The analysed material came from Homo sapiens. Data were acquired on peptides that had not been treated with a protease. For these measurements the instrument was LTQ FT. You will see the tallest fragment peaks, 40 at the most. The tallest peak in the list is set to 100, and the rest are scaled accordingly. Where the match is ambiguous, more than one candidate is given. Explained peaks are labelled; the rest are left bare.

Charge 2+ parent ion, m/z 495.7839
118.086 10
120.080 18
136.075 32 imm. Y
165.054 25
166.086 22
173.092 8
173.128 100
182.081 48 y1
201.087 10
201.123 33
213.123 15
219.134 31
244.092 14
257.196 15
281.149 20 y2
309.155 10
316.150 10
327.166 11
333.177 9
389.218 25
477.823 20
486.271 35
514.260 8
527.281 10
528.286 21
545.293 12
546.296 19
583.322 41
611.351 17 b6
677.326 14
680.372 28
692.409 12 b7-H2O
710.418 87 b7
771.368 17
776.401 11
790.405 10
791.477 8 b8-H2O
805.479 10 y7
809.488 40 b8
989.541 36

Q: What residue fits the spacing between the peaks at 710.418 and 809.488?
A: The interval measures 99.070 and matches valine (V), residue mass 99.068.

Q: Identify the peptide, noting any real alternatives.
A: GQTKPVVVY (99%)

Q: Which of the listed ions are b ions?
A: b6, b7 and b8.

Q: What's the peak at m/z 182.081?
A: m/z 182.081 is identified as y1, representing the last residue (Y), charge 1+.

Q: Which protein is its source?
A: Lymphoid-specific helicase (HELLS, Q9NRZ9), residues 712 to 720.

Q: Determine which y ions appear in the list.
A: y1, y2 and y7.